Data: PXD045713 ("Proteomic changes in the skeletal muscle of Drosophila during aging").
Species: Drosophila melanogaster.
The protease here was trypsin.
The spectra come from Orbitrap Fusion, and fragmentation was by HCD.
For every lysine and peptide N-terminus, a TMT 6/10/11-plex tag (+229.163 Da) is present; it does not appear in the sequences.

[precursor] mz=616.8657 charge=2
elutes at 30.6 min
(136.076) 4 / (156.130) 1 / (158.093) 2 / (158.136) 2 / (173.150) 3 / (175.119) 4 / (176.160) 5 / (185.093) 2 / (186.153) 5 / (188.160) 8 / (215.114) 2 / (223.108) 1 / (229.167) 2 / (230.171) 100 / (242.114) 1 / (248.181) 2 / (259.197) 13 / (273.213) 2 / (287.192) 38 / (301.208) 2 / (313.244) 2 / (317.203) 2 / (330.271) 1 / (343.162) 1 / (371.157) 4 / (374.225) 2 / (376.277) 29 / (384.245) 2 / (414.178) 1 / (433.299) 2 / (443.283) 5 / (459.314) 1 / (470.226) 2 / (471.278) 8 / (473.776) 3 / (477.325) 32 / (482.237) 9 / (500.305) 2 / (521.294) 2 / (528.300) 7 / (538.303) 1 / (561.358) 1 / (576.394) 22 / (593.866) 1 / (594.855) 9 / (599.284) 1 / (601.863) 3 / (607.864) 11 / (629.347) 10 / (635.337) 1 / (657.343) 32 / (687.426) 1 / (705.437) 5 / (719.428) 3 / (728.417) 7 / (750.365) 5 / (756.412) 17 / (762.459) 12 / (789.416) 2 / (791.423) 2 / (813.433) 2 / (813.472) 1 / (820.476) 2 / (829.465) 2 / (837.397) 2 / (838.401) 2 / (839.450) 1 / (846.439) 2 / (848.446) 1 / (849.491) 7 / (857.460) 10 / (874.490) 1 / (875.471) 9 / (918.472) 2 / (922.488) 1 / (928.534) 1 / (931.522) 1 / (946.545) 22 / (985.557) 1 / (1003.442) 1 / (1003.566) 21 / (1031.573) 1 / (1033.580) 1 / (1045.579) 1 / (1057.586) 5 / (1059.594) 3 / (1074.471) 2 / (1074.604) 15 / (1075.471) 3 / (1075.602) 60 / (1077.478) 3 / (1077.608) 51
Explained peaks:
- y1 +K, 376.28
- y2 +T, 477.33
- y3 +V, 576.39
- y4 +E, 705.44
- y5 +G, 762.46
- y6 +S, 849.49
- y7 +P, 946.55
- y7(2+), 473.78
- b1 +G, 287.19
- b2 +P, 384.25
- b3 +S, 471.28
- b4 +G, 528.30
- b5 +E, 657.34
- b6 +V, 756.41
- b7 +T, 857.46
- y2-H2O, 459.31
- y4-H2O, 687.43
- y7-H2O, 928.53
- b7-H2O, 839.45
- a1, 259.20
- a3, 443.28
- a4, 500.31
- a5, 629.35
- a6, 728.42
- a7, 829.47
- precursor-H2O(2+), 607.86
- internal-PSG, 242.11
- internal-PSGE, 371.16
- internal-PSGEV, 470.23
- cleaved tag, 230.17
Likeliest peptide: GPSGEVTK
ID confidence: 99%
Modified residues: only the fixed ones
Monoisotopic mass: 1231.7178 Da
Precursor error: -0.8 ppm
Explained intensity: 58%
Bond coverage: 7 of 7
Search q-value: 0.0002